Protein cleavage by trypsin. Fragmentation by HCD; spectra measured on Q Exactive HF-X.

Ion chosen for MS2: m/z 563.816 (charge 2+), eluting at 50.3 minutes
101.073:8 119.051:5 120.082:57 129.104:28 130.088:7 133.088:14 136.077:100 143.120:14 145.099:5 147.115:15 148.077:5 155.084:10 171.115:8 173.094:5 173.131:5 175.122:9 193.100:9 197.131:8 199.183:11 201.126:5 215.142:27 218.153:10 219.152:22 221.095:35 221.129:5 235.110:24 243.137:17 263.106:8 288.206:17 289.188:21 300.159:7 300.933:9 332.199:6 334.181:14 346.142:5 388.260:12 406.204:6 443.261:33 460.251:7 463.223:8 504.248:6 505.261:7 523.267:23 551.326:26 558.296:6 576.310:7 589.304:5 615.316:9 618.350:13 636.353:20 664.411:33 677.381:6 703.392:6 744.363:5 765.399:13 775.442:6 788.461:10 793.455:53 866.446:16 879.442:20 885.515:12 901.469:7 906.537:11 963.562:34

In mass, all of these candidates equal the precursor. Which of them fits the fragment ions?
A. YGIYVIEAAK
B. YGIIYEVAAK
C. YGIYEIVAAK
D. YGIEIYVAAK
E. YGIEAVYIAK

The answer is D.

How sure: confident, 99%
Assigned peaks: {"y1-H2O+": 129.104, "y1-NH3+": 130.088, "Y immonium": 136.077, "GI-CO internal": 143.120, "y1+": 147.115, "GI internal": 171.115, "a2+": 193.100, "y2-NH3+": 201.126, "IE-CO internal": 215.142, "y2+": 218.153, "b2+": 221.095, "IE internal": 243.137, "y3+": 289.188, "GIE internal": 300.159, "b3+": 334.181, "y4+": 388.260, "EIY internal": 406.204, "b4+": 463.223, "y5+": 551.326, "b5-H2O+": 558.296, "b5+": 576.310, "y6+": 664.411, "y7-H2O+": 775.442, "y7+": 793.455, "y8+": 906.537, "y9+": 963.562}
Probably co-isolated: DFTELGSGFR [z=2] - y1+ 175.122, b2+ 263.106, y5+ 523.267, y6+ 636.353, y7+ 765.399, y8+ 866.446